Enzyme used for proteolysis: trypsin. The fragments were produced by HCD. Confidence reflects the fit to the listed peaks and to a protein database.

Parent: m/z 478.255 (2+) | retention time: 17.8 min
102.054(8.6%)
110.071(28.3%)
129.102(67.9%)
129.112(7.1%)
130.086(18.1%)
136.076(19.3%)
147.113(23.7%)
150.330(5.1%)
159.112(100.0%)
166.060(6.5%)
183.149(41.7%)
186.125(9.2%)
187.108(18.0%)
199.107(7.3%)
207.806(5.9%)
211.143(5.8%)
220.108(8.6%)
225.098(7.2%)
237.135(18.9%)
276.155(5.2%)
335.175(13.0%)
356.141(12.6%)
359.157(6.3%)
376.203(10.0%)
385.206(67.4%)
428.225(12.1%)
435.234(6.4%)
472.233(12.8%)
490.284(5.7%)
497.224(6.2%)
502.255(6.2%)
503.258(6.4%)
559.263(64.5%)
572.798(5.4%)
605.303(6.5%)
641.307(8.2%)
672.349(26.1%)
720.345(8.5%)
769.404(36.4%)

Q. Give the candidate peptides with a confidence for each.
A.
1. SVPISHMGK (99%)

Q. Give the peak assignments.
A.
159.112,a2
129.102,y1-18
385.206,y7^2
559.263,y5
183.149,internal-PI-28
769.404,y7
110.071,immonium H
672.349,y6
147.113,y1
130.086,y1-17
187.108,b2
335.175,y3
472.233,y4
356.141,internal-SHM
376.203,y7-18^2
186.125,y2-18
225.098,internal-SH
435.234,internal-PISH
211.143,internal-PI